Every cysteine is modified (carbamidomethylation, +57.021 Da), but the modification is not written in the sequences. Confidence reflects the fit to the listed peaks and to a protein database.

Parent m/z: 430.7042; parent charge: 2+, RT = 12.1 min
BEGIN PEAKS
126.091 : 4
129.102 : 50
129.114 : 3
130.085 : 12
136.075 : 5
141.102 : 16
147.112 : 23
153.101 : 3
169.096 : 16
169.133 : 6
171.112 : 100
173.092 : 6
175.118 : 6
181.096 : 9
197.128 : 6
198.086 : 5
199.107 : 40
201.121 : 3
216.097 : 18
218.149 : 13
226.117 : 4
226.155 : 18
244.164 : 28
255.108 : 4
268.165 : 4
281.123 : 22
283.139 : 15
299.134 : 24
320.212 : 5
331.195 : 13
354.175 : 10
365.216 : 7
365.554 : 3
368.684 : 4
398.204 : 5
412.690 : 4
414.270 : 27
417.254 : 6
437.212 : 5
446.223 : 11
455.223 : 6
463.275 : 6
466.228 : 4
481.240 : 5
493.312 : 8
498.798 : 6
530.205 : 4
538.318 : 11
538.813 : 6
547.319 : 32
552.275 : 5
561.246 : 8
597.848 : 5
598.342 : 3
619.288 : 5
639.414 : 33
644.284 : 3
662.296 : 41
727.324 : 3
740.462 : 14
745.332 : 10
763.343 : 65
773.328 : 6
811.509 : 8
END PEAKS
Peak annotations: 147.112 (y1 +K) | 244.164 (y2 +P) | 331.195 (y3 +S) | 446.223 (y4 +D) | 561.246 (y5 +D) | 662.296 (y6 +T) | 763.343 (y7 +T) | 199.107 (b2 +PT) | 530.205 (b5 +TDD) | 129.102 (y1-H2O) | 130.085 (y1-NH3) | 226.155 (y2-H2O) | 644.284 (y6-H2O) | 745.332 (y7-H2O) | 181.096 (b2-H2O) | 171.112 (a2)
Plausible peptides:
1. PTTDDSPK (0.99)
PTMs: none
Calculated monoisotopic mass: 859.3923 Da
Explained intensity: 50%
Backbone bonds with an ion: 7 of 7
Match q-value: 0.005
Neutral mass: 859.394 Da
Stretches of unproven order: none

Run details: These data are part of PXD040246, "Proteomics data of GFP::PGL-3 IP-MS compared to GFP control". The sample derives from Caenorhabditis elegans. Sample conditions: material: embryos; treatment: heat stress (26 °C); extract: GFP-Trap immunoprecipitation. The peptides come from proteins digested with trypsin. The instrument was Orbitrap Exploris 480, and the fragmentation method was HCD.